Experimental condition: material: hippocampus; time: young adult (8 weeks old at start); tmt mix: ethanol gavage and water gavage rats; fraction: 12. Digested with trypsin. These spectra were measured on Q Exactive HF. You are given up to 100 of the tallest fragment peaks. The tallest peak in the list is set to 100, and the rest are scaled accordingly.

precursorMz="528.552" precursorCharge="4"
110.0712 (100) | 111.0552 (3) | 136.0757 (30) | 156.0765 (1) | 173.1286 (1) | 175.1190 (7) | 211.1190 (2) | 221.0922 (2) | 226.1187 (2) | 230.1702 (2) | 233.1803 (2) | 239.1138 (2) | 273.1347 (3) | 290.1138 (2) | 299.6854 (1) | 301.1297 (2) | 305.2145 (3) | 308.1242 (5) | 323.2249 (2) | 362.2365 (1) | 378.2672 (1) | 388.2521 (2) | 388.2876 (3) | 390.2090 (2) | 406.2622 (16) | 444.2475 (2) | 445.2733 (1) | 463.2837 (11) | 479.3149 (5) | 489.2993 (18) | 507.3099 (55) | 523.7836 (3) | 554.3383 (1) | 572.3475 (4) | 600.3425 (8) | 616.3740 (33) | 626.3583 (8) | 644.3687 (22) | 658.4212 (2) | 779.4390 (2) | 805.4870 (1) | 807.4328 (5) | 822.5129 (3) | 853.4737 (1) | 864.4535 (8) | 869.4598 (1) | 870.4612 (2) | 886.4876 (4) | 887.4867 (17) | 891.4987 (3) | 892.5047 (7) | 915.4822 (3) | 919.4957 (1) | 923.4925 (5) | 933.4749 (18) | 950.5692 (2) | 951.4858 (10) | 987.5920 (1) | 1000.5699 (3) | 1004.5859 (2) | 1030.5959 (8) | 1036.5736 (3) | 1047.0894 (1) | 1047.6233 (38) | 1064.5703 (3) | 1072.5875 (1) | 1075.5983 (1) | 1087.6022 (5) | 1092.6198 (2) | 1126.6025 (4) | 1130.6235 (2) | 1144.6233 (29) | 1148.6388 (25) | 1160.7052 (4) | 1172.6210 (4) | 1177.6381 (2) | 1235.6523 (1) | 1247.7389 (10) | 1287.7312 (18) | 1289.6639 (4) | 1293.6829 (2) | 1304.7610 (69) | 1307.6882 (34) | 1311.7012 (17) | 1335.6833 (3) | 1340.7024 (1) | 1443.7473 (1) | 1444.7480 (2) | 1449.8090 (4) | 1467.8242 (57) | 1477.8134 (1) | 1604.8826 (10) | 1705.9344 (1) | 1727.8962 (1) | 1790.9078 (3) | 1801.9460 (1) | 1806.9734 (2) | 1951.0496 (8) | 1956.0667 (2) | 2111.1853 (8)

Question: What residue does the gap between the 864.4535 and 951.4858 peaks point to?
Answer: The gap comes to 87.0323. The residue that fits is serine (S), residue mass 87.0320.

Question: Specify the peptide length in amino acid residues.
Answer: Residues: 13.

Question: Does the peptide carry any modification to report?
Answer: Yes, list a TMTpro tag on the N-terminus and a TMTpro tag on K10.

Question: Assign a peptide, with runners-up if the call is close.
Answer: [+304.2071]-TTHYGSLPQK[+304.2071]SQR (confidence 99%)

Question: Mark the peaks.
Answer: 110.0712 is immonium H, 136.0757 is immonium Y, 175.1190 is y1, 211.1190 is int(TH-CO), 221.0922 is int(YG), 226.1187 is int(PQ), 239.1138 is int(TH), 273.1347 is int(HY-CO), 290.1138 is int(YGS-H2O), 301.1297 is int(HY), 305.2145 is whole tag, 308.1242 is int(YGS), 378.2672 is a1, 390.2090 is y3, 406.2622 is b1, 479.3149 is a2, 489.2993 is b2-H2O, 507.3099 is b2, 523.7836 is b7-H2O++, 572.3475 is y7-NH3++, 616.3740 is a3, 626.3583 is b3-H2O, 644.3687 is b3, 658.4212 is int(PQK[+304.2071]), 779.4390 is a4, 805.4870 is y4-NH3, 807.4328 is b4, 822.5129 is y4, 853.4737 is y12++, 864.4535 is b5, 923.4925 is a6, 933.4749 is b6-H2O, 950.5692 is y5, 951.4858 is b6, 1030.5959 is y6-NH3, 1036.5736 is a7, 1047.6233 is y6, 1064.5703 is b7, 1160.7052 is y7, 1247.7389 is y8, 1287.7312 is y9-NH3, 1304.7610 is y9, 1449.8090 is y10-H2O, 1467.8242 is y10, 1604.8826 is y11, 1705.9344 is y12, 2111.1853 is parent

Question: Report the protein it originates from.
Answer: Myelin basic protein (Mbp, P02688), residues 91 to 103.

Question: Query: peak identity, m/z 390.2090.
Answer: The ion y3 gives the peak at m/z 390.2090; it corresponds to the last 3 residues (SQR), charge 1+.

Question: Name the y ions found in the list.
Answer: y1, y3, y4, y5, y6, y7, y8, y9, y10, y11 and y12.

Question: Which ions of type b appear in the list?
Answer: b1, b2, b3, b4, b5, b6 and b7.